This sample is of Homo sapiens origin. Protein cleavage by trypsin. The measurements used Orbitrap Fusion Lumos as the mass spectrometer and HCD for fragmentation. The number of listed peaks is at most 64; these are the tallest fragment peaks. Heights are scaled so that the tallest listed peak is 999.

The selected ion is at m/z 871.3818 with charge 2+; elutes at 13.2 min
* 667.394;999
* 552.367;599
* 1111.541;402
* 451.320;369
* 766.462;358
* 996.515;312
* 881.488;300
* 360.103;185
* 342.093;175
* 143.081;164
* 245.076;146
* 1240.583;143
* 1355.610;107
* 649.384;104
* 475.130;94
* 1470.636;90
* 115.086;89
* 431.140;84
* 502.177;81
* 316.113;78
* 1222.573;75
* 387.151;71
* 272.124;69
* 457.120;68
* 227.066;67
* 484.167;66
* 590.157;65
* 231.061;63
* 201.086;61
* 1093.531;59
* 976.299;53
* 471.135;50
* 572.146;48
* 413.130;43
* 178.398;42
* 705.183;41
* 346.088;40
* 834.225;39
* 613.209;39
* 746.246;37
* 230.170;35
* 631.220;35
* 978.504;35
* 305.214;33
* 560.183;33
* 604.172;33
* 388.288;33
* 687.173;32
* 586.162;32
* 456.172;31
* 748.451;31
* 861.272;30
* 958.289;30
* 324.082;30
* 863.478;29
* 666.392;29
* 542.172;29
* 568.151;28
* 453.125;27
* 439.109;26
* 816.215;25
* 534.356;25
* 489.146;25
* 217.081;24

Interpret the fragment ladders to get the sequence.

The precursor is at m/z 871.3818, its charge is 2+, and its neutral mass is 1740.749 Da.

From a start of water plus a proton (19.018), the y ions read from the C-terminal end:
y1 451.320: +432.302 = K(+304.21)
y2 552.367: +101.047 = T
y3 667.394: +115.027 = D
y4 766.462: +99.068 = V
y5 881.488: +115.026 = D
y6 996.515: +115.027 = D
y7 1111.541: +115.026 = D
y8 1240.583: +129.042 = E
y9 1355.610: +115.027 = D
y10 1470.636: +115.026 = D
Last y -> MH+ (whole peptide): 271.12 = possibly D + R (order not shown)

b series, read from the N-terminus, starting from a proton (1.007):
b2 143.081: +142.074 = maybe A + A
b3 272.124: +129.043 = E
b4 387.151: +115.027 = D
b5 502.177: +115.026 = D
b6 631.220: +129.043 = E
b7 746.246: +115.026 = D
b8 861.272: +115.026 = D
b9 976.299: +115.027 = D

Combined: (142.074 Da)EDDEDDDVDTK(tmtpro). These steps give only the mass of each gap.

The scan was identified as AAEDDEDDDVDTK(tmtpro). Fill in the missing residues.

- AA: calculated 142.074, observed 142.074
Total: 1740.750 Da calculated, 1740.749 Da from the precursor.

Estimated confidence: confident, 99%
Identified fragments: a2 (115.086); b2 (143.081); int AE (201.086); int DT (217.081); int ED-H2O (227.066); int DD (231.061); int ED (245.076); b3 (272.124); whole tag (305.214); int AED (316.113); int EDD-H2O (342.093); int DDD (346.088); int EDD (360.103); b4 (387.151); int AEDD (431.140); y1 (451.320); int DDED (475.130); b5-H2O (484.167); int EDDE (489.146); b5 (502.177); y2-H2O (534.356); y2 (552.367); b6-H2O (613.209); b6 (631.220); y3-H2O (649.384); y3 (667.394); b7 (746.246); y4-H2O (748.451); y4 (766.462); b8 (861.272); y5-H2O (863.478); y5 (881.488); b9-H2O (958.289); b9 (976.299); y6-H2O (978.504); y6 (996.515); y7-H2O (1093.531); y7 (1111.541); y8-H2O (1222.573); y8 (1240.583); y9 (1355.610); y10 (1470.636)